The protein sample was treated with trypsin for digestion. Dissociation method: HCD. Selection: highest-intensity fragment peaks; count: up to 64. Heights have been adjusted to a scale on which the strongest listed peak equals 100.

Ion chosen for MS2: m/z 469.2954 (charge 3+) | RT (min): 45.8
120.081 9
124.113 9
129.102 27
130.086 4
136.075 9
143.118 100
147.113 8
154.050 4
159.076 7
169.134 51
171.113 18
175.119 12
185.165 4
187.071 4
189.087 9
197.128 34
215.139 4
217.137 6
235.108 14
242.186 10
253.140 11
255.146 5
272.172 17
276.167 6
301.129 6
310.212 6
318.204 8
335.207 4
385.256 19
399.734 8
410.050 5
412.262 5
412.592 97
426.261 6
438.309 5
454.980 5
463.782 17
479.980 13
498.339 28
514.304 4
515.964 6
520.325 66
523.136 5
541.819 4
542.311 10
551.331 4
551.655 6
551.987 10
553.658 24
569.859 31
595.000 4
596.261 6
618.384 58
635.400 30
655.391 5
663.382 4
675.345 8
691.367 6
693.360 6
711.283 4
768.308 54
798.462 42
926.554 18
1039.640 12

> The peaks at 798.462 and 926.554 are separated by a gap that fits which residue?
Gap of 128.092 observed, consistent with residue mass 128.095 for lysine (K).

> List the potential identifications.
1. GLPVLKYHLLPR | 0.99

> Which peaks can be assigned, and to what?
* 175.119 = y1 +R
* 272.172 = y2 +P
* 385.256 = y3 +L
* 498.339 = y4 +L
* 635.400 = y5 +H
* 318.204 = y5^2+
* 798.462 = y6 +Y
* 399.734 = y6^2+
* 926.554 = y7 +K
* 463.782 = y7^2+
* 1039.640 = y8 +L
* 520.325 = y8^2+
* 569.859 = y9^2+ +V
* 618.384 = y10^2+ +P
* 412.592 = y10^3+
* 171.113 = b2 +GL
* 255.146 = y2-NH3
* 143.118 = a2
* 169.134 = internal-PV-CO
* 197.128 = internal-PV
* 242.186 = internal-LK
* 301.129 = internal-YH
* 310.212 = internal-LPV
* 438.309 = internal-PVLK
* 542.311 = internal-LKYH
* 136.075 = Imm-Y